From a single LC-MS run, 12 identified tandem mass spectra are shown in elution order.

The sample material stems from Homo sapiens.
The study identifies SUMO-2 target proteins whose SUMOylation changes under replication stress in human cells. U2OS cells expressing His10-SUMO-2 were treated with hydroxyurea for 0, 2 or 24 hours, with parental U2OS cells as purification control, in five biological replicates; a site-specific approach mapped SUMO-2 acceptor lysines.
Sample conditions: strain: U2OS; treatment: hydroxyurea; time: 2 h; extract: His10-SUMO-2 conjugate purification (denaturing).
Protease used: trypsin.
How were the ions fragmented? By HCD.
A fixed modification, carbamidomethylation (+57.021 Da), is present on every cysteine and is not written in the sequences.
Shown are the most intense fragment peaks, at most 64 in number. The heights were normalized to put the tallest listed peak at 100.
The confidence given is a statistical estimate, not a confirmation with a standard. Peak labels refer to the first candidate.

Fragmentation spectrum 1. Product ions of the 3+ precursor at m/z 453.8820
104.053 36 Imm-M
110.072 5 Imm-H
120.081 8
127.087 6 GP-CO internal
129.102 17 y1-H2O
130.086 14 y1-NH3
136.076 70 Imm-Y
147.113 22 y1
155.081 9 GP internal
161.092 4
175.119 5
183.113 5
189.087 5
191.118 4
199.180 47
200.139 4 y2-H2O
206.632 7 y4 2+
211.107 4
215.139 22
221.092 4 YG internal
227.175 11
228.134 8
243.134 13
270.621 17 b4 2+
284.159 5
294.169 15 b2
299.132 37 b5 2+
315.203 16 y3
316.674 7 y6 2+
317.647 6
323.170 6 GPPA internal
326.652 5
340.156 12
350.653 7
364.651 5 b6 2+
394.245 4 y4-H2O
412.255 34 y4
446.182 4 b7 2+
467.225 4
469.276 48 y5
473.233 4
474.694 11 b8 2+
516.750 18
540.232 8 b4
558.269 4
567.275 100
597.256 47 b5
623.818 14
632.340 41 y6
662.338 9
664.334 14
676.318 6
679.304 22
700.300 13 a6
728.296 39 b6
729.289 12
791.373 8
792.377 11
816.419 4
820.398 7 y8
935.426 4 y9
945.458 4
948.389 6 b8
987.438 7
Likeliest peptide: RHMDGMYGPPAK 90%
Calculated monoisotopic mass: 1358.6224 Da; Precursor neutral mass: 1358.624 Da; Residues the ladder does not order: R1-H2, P10-A11

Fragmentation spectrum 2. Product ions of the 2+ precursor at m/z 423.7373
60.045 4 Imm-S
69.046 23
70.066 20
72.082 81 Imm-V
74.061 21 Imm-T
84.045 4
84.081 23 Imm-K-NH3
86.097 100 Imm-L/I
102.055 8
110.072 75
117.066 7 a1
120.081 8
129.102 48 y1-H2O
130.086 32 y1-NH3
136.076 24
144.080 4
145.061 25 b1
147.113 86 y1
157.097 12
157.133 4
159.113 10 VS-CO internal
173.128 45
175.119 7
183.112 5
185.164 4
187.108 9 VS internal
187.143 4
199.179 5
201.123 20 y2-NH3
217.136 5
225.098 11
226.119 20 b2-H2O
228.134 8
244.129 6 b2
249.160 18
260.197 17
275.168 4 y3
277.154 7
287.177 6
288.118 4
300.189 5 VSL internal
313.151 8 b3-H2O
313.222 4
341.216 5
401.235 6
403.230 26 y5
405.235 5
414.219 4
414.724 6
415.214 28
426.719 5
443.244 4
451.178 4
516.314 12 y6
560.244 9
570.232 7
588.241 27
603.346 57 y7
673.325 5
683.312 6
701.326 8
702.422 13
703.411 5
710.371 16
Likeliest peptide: (+43.01)-TVSLGAGAK 99%
Calculated monoisotopic mass: 845.4607 Da; Precursor neutral mass: 845.460 Da; Residues the ladder does not order: G5-A6, G7-A8

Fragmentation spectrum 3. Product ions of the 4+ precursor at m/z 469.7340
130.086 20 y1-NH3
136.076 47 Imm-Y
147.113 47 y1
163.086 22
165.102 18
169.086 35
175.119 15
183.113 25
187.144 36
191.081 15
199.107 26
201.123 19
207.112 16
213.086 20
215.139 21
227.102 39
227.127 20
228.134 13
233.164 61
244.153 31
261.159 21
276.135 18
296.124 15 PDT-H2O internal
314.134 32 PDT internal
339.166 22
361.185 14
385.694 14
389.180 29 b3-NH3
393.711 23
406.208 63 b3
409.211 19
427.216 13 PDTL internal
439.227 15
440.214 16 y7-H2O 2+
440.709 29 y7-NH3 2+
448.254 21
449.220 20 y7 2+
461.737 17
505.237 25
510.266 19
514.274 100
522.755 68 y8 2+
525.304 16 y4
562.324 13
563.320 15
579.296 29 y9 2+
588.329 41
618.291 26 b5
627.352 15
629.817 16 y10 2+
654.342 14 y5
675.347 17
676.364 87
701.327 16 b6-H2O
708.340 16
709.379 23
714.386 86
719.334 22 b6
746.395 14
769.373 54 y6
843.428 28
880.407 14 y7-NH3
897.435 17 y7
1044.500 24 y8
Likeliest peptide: KYNPDTLFQDESYKK 99%
Calculated monoisotopic mass: 1874.9050 Da; Precursor neutral mass: 1874.907 Da; Residues the ladder does not order: K1-N3, P4-D5, S12-K14

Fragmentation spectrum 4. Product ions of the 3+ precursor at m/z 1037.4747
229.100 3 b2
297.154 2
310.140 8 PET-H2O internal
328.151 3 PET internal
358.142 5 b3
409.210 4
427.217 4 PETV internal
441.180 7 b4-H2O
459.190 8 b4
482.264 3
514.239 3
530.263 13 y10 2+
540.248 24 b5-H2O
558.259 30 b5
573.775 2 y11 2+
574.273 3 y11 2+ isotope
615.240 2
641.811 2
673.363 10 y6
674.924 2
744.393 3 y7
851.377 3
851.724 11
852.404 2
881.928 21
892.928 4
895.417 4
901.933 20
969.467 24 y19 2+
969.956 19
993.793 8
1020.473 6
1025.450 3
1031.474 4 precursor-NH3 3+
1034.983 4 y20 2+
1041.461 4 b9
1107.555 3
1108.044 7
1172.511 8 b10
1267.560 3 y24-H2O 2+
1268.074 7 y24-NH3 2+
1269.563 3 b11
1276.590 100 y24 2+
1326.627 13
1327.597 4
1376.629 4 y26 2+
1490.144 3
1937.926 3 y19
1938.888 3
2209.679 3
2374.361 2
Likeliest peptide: MPETVPQEEMPGPPLNSESGEEAPTGRDK as its M+1 isotope 90%
Calculated monoisotopic mass: 3108.4016 Da; Precursor neutral mass: 3109.402 Da (M+1 peak); Residues the ladder does not order: M1-P2, P6-E9, G12-E18, G20-E22, P24-K29

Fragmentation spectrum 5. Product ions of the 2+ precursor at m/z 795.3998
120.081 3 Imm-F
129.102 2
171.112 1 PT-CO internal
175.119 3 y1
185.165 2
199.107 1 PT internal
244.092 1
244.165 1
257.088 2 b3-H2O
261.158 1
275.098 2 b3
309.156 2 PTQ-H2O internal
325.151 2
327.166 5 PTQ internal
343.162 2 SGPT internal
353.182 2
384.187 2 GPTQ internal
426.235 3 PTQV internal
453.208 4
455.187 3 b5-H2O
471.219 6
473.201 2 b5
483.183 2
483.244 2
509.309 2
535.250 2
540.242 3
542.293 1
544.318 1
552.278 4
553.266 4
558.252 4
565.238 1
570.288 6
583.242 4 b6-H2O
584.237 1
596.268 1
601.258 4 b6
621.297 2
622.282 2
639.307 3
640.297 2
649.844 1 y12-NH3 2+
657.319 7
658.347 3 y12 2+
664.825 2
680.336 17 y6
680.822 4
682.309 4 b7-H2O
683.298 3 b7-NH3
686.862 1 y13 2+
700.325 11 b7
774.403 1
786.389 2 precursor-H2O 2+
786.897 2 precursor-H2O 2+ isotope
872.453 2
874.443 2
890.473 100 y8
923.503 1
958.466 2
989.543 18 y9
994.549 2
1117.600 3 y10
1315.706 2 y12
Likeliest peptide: (+43.01)-SSGPTQVPLPSSSFR 99%
Calculated monoisotopic mass: 1588.7845 Da; Precursor neutral mass: 1588.785 Da; Residues the ladder does not order: S1-S2, P4-T5, P8-L9, P10-F14

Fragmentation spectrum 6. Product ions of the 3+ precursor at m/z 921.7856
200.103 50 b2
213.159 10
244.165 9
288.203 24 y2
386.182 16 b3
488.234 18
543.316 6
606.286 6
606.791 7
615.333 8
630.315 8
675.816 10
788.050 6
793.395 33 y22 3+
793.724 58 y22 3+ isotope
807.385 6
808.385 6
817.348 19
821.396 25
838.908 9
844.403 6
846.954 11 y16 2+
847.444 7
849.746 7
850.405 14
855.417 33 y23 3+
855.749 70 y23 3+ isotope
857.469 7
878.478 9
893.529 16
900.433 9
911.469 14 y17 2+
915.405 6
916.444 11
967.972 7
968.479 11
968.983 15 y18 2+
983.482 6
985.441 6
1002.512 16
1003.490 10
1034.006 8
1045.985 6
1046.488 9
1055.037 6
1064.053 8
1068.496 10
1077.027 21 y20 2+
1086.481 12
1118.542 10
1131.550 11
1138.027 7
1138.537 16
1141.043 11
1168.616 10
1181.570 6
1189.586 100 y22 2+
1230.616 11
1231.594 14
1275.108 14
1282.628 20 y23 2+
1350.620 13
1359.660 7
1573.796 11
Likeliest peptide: AQWPQSEDEGPLNLTSGPEPARDIR 90%
Calculated monoisotopic mass: 2762.3260 Da; Precursor neutral mass: 2762.335 Da; Residues the ladder does not order: A1-Q2, P4-Q5, S6-E7, G10-D23, I24-R25

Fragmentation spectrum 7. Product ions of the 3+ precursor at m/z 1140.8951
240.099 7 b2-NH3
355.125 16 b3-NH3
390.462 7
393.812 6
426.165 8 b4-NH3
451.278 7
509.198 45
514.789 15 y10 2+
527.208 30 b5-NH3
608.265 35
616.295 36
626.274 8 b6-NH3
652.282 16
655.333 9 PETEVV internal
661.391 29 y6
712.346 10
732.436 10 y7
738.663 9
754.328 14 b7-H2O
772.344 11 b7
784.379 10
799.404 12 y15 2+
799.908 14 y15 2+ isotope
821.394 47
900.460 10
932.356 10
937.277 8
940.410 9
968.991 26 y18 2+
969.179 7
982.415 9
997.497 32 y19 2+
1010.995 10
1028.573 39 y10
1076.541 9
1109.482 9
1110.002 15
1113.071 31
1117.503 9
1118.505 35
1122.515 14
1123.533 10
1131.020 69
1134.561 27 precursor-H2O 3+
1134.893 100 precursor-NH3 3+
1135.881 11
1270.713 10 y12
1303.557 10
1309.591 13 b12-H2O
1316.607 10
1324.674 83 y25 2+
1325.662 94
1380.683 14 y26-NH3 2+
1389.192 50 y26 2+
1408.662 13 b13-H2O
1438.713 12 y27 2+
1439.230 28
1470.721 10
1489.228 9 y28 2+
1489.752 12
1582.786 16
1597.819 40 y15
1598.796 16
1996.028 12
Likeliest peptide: QQDATVEPETEVVGPELPDDLEPQAAPTSTKK as its M+1 isotope 90%
Calculated monoisotopic mass: 3418.6628 Da; Precursor neutral mass: 3419.663 Da (M+1 peak); Residues the ladder does not order: Q1-A4, P8-V13, P15-L17, P18-D20, L21-E22, P23-A25, P27-K32

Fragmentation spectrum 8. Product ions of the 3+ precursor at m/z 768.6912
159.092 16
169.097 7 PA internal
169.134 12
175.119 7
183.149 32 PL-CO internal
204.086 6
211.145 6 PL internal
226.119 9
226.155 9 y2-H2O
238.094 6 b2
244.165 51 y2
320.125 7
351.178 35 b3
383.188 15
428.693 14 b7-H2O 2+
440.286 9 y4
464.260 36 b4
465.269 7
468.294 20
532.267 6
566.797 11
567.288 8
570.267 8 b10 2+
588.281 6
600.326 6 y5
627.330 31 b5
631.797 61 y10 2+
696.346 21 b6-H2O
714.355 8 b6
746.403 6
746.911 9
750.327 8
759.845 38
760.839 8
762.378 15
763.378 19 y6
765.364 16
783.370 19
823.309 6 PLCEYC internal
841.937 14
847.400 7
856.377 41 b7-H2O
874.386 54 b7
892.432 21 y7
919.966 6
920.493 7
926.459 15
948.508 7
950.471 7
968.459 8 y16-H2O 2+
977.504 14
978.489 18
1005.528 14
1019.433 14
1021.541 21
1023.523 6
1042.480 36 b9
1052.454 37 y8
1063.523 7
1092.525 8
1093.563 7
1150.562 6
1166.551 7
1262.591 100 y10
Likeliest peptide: (+43.01)-GHLLYSCPAPLCEYCPVPK 99%
Calculated monoisotopic mass: 2303.0537 Da; Precursor neutral mass: 2303.052 Da; Residues the ladder does not order: G1-H2, P8-A9, P16-V17, P18-K19

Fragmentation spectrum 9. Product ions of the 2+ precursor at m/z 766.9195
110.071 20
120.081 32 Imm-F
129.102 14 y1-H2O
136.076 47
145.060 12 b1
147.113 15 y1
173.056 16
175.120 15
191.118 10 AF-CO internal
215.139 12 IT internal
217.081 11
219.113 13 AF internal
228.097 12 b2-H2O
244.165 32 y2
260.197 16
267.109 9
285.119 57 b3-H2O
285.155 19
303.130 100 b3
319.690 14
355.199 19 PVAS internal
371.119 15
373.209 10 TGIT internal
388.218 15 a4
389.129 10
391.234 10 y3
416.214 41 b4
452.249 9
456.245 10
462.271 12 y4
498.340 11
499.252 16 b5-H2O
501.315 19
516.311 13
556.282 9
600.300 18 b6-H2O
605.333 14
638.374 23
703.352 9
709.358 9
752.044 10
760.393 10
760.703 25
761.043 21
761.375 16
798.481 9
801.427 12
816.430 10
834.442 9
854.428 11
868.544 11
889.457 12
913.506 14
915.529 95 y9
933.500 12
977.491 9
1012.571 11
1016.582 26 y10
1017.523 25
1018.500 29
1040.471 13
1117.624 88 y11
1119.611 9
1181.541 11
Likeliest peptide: (+43.01)-TTGITTPVASVAFPK 99%
Calculated monoisotopic mass: 1531.8246 Da; Precursor neutral mass: 1531.824 Da; Residues the ladder does not order: T2-G3, P7-V11

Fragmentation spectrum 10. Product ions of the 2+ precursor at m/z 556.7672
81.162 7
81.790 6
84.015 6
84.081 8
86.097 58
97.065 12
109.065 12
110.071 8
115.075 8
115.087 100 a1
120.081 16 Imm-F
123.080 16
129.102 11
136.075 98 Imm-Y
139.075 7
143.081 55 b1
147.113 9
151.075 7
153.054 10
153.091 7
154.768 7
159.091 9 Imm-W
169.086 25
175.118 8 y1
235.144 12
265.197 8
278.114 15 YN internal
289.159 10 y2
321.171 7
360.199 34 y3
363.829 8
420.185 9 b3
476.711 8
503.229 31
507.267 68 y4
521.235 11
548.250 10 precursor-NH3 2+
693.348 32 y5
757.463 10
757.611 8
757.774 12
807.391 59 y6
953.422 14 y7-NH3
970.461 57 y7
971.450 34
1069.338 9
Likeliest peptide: (+43.01)-VYNWFANR 99%
Calculated monoisotopic mass: 1111.5199 Da; Precursor neutral mass: 1111.520 Da; Residues the ladder does not order: none

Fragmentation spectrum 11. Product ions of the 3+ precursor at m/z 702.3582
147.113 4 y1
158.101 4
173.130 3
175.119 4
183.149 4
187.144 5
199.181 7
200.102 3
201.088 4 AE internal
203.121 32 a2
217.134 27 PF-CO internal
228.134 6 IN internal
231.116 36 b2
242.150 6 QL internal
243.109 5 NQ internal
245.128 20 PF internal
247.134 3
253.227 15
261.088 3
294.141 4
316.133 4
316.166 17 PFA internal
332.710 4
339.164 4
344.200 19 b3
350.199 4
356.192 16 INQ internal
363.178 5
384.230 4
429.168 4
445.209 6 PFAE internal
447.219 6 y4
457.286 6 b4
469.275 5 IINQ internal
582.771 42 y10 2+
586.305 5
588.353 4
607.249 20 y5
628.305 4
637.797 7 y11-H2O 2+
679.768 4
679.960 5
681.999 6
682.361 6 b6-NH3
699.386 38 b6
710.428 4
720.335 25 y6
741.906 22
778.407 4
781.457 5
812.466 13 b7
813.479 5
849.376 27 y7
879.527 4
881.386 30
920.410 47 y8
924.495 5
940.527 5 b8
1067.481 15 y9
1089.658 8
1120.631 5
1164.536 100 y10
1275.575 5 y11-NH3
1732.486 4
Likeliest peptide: MVIINQLQPFAEICNDAK as its M+1 isotope 90%
Calculated monoisotopic mass: 2103.0493 Da; Precursor neutral mass: 2104.053 Da (M+1 peak); Residues the ladder does not order: M1-V2, N5-Q6, N15-A17

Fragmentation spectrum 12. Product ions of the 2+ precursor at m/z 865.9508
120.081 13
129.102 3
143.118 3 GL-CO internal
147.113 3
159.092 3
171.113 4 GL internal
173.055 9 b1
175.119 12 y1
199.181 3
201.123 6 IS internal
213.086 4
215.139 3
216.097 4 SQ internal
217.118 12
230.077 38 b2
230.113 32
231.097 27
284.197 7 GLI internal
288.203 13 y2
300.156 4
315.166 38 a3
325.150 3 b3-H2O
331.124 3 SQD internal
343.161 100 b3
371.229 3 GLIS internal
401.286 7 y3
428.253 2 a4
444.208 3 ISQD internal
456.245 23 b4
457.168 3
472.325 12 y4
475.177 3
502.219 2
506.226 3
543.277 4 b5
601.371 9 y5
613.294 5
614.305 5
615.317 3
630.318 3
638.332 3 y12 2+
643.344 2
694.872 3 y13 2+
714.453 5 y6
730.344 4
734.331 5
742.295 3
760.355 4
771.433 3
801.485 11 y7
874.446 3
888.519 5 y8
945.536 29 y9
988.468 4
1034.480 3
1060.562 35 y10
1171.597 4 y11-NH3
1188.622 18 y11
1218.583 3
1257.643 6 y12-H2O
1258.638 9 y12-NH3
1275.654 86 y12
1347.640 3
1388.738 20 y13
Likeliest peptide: (+43.01)-EGLISQDGSSLEALLR 99%
Calculated monoisotopic mass: 1729.8846 Da; Precursor neutral mass: 1729.887 Da; Residues the ladder does not order: none